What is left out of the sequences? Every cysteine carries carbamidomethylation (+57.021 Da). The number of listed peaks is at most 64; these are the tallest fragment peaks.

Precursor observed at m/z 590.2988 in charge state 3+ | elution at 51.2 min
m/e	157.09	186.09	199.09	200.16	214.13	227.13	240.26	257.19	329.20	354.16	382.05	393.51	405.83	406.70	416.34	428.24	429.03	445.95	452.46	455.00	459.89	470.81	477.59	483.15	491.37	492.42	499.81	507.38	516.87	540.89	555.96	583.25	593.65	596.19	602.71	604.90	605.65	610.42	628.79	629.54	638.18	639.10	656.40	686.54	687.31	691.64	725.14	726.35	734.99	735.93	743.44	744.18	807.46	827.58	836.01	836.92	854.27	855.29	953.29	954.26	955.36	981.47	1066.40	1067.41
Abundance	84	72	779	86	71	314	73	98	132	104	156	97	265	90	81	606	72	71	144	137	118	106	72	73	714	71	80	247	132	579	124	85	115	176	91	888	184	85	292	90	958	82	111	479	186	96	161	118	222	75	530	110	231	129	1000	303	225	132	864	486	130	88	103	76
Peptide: GAGGGSSGRAPASAERPGAR
Conf.: low, 45%
Could also be: other (low, 55%)
Assignments: 428.24 b11(2+); 507.38 b13(2+); 157.09 y1-H2O; 186.09 b3

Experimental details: The sample was digested using trypsin. Mass spectrometer: Orbitrap Fusion. Fragmentation method: HCD. MS2 resolution: low (0.5 m/z tolerance).